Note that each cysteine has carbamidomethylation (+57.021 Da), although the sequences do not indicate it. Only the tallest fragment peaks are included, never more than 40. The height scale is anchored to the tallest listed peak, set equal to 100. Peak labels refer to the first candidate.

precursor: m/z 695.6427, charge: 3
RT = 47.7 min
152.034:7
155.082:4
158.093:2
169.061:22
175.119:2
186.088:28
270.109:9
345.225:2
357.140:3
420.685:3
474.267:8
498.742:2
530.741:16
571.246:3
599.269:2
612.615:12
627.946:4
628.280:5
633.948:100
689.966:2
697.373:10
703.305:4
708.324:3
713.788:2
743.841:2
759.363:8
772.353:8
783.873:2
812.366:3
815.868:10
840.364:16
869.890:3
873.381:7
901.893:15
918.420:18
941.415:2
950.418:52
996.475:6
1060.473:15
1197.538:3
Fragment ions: 175.119 = y1+; 345.225 = y3+; 474.267 = y4+; 759.363 = y7+; 1060.473 = y10+; 530.741 = y10++; 1197.538 = y11+; 599.269 = y11++; 708.324 = y13++; 743.841 = y14++; 772.353 = y15++; 815.868 = y16++; 873.381 = y17++; 901.893 = y18++; 950.418 = y19++; 633.948 = y19+++; 186.088 = b2+; 941.415 = y19-H2O++; 169.061 = b2-NH3+; 158.093 = a2+; 689.966 = prec-NH3+++; 155.082 = int(PG); 270.109 = int(PGD); 357.140 = int(PGDS)
ID: GQPGDSGAFAHP(ox)GMP(ox)GDEGLR
Estimated confidence: 0.50
Lower-ranked matches: GQPGDSGAFAHPGM(ox)P(ox)GDEGLR (confidence 0.25); anything else (confidence 0.25)
Observed mass: 2083.906 Da

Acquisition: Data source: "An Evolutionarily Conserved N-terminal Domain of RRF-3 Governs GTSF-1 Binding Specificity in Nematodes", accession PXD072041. Species in the dataset: Caenorhabditis briggsae and Pristionchus pacificus. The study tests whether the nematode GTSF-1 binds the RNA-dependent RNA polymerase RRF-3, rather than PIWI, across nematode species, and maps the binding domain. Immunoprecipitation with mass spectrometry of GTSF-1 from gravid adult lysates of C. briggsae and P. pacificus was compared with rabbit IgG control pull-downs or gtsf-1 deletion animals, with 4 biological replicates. Sample conditions: material: whole animals (gravid adults); genotype: wild type; treatment: IgG control (rabbit IgG); time: adult; extract: immunoprecipitation. Protease used: trypsin. Mass spectrometer Q Exactive Plus, fragmentation HCD.